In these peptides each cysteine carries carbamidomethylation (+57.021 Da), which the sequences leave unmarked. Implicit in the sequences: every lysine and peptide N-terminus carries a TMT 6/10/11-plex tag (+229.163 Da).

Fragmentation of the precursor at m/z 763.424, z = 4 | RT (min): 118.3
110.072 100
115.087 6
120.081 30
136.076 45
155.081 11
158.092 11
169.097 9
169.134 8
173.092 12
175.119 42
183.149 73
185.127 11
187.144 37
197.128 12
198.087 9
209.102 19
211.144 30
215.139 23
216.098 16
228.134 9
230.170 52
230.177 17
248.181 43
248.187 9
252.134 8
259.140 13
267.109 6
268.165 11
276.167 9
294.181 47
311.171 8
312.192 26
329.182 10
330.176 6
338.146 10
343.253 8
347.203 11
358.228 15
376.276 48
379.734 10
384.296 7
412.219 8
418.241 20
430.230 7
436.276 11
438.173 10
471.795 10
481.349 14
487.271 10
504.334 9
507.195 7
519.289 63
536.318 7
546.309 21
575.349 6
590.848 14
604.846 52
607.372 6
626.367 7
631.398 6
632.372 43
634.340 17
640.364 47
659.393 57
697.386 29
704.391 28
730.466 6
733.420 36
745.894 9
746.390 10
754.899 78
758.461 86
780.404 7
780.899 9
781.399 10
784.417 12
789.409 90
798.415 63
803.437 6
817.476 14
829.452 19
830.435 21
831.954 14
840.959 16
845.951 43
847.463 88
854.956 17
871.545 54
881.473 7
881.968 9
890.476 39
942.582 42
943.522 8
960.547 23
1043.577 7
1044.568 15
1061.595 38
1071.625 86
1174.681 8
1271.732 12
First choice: QSTLVIAEHANDSLAPITLNTITAATR
Assignment confidence: 99%
Molecular formula: C129[13C]4H225N36[15N]O44
Calculated monoisotopic mass: 3049.6611 Da
Share of listed intensity explained: 79%
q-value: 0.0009
Protein match: Electron transfer flavoprotein subunit alpha, mitochondrial (ETFA, P13804)
Protein positions: 20-46
Neutral mass: 3049.667 Da
Order not shown by the fragments: S2-T3
Fragment ions: 110.072 immonium H | 155.081 internal-TA-H2O | 158.092 y1-NH3 | 169.097 internal-AP | 173.092 internal-TA | 175.119 y1 | 183.149 internal-PI-CO | 185.127 internal-IA | 187.144 internal-TL-CO | 197.128 internal-TL-H2O | 198.087 internal-NT-H2O | 209.102 internal-HA | 211.144 internal-PI | 215.139 internal-TL | 216.098 internal-NT | 228.134 internal-LN | 230.170 tag ion | 259.140 y2-NH3 | 267.109 internal-EH | 276.167 y2 | 294.181 internal-PIT-H2O | 311.171 internal-TLN-H2O | 312.192 internal-PIT | 329.182 internal-TLN | 330.176 y3-NH3 | 338.146 internal-AEH | 347.203 y3 | 358.228 b1 | 418.241 y4 | 430.230 internal-TLNT | 438.173 internal-HAND | 519.289 y5 | 546.309 b3 | 604.846 b9^2 | 631.398 a4 | 632.372 y6 | 640.364 b10^2 | 659.393 b4 | 697.386 b11^2 | 730.466 a5 | 733.420 y7 | 745.894 b12-H2O^2 | 746.390 b12-NH3^2 | 754.899 b12^2 | 758.461 b5 | 789.409 b13-H2O^2 | 798.415 b13^2 | 829.452 y16^2 | 830.435 y8-NH3 | 845.951 b14-H2O^2 | 847.463 y8 | 854.956 b14^2 | 871.545 b6 | 881.473 b15-H2O^2 | 881.968 b15-NH3^2 | 890.476 b15^2 | 942.582 b7 | 943.522 y9-NH3 | 960.547 y9 | 1043.577 y10-H2O | 1044.568 y10-NH3 | 1061.595 y10 | 1071.625 b8 | 1174.681 y11 | 1271.732 y12

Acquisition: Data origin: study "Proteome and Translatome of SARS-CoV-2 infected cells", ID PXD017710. Material from Homo sapiens was analysed. Conditions of this sample: run type: fraction series; material: cells; fraction: 6. The digestion used trypsin. Peptides were fragmented with HCD and the spectra were recorded on Q Exactive HF.